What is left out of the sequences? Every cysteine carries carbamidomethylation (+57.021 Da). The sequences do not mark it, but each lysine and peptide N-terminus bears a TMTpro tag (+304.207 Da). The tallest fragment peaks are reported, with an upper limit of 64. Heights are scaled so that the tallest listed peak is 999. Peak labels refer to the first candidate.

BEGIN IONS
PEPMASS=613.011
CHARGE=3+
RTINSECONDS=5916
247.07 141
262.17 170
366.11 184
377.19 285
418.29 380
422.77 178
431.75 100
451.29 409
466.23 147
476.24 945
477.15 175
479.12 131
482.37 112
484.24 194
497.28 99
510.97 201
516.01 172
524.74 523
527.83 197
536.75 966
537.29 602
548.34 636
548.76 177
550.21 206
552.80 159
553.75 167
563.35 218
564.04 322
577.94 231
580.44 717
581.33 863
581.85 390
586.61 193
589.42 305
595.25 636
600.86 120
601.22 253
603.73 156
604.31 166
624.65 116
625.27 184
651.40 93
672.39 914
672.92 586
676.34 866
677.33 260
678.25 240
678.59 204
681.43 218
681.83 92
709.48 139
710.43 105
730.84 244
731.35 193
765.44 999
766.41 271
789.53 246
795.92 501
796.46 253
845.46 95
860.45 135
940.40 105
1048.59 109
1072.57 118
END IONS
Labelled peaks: 262.17 [y2 +SR], 377.19 [y3 +D], 476.24 [y4 +V], 589.42 [y5 +I], 676.34 [y6 +S], 789.53 [y7 +L], 1072.57 [y9 +PW], 536.75 [y9^2], 580.44 [y10^2 +S], 418.29 [b1 +I], 765.44 [b4 +PYS], 1048.59 [b6 +PW], 524.74 [b6^2], 581.33 [b7^2 +L], 681.43 [b9^2 +SI], 730.84 [b10^2 +V], 516.01 [b6-18^2], 672.39 [b9-18^2], 477.15 [y4 iso1], 677.33 [y6 iso1], 766.41 [b4 iso1]
Peptide: IPYSPWLSIVDSR 99%
Molecular formula: C80[13C]7H134N18[15N]2O23; Calculated monoisotopic mass: 1836.0106 Da; Matched intensity: 50%; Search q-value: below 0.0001; Protein: Putative integral membrane protein (KY5_3488c, A0A291QAF3); Taxon: Streptomyces formicae; Precursor neutral mass: 1836.011 Da

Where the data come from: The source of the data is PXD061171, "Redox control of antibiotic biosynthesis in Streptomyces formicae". Source organism: Streptomyces formicae. Sample conditions: material: whole-cell biomass; medium: SFM agar; time: 5 days growth. The peptides result from digestion with trypsin. MS/MS on Orbitrap Eclipse, fragmentation by CID. Fragments were measured at unit resolution, so match them within 0.5 m/z.